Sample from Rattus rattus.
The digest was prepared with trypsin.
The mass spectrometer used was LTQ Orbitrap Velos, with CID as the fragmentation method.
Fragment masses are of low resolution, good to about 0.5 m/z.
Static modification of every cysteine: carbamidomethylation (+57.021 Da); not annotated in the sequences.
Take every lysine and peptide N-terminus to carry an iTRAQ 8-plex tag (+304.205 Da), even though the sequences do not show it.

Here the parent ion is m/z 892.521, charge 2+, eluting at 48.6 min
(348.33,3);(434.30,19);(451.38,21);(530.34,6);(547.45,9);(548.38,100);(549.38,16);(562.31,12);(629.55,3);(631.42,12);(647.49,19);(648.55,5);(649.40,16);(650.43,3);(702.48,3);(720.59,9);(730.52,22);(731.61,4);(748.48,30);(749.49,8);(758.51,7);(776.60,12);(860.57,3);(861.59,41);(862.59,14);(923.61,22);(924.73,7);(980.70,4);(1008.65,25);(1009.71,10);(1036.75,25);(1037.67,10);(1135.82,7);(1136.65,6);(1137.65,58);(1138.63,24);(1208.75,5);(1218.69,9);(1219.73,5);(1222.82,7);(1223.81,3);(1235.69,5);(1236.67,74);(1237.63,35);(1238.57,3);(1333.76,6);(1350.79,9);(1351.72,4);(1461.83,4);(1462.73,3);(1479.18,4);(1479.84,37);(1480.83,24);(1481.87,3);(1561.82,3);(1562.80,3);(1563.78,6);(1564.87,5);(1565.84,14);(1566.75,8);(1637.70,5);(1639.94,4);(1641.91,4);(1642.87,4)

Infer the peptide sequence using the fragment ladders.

The 2+ precursor ion, m/z 892.521, has neutral mass 1783.027 Da.

From the C-terminus, the y series, with water plus one proton (19.018) as its origin:
y1 451.38: +432.36 = K(+304.21)
y2 548.38: +97.00 = P
y3 647.49: +99.11 = V
y4 776.60: +129.11 = E
y5 923.61: +147.01 = F
y6 1036.75: +113.14 = L/I
y7 1135.82: +99.07 = V
y8 1222.82: +87.00 = S
y9 1350.79: +127.97 = Q
Interval from the last y ion to the full peptide (MH+): 433.24 = E with the terminal +304.21

Starting from a proton (1.007), the b series reads from the N-terminus:
b1 434.30: +433.29 = E with the terminal +304.21
b2 562.31: +128.01 = Q
b3 649.40: +87.09 = S
b4 748.48: +99.08 = V
b5 861.59: +113.11 = L/I
b6 1008.65: +147.06 = F
b7 1137.65: +129.00 = E
b8 1236.67: +99.02 = V
b9 1333.76: +97.09 = P
Subtracting water and the last b ion from MH+: 432.26 = K(+304.21)

Result: EQSVLFEVPK, 1783.034 Da (calculated). The ladders do not distinguish L from I.

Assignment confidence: 0.99
Labelled peaks:
451.38	y1 +K
548.38	y2 +P
647.49	y3 +V
776.60	y4 +E
923.61	y5 +F
1036.75	y6 +L
1135.82	y7 +V
1222.82	y8 +S
1350.79	y9 +Q
434.30	b1 +E
562.31	b2 +Q
649.40	b3 +S
748.48	b4 +V
861.59	b5 +L
1008.65	b6 +F
1137.65	b7 +E
1236.67	b8 +V
1333.76	b9 +P
530.34	y2-H2O
629.55	y3-H2O
758.51	y4-H2O
631.42	b3-H2O
730.52	b4-H2O
1218.69	b8-H2O
720.59	a4
980.70	a6
1208.75	a8
549.38	y2 isotope
648.55	y3 isotope
650.43	b3 isotope
731.61	b4-H2O isotope
749.49	b4 isotope
862.59	b5 isotope
924.73	y5 isotope
1009.71	b6 isotope
1037.67	y6 isotope
1138.63	b7 isotope
1223.81	y8 isotope
1237.63	b8 isotope
1351.72	y9 isotope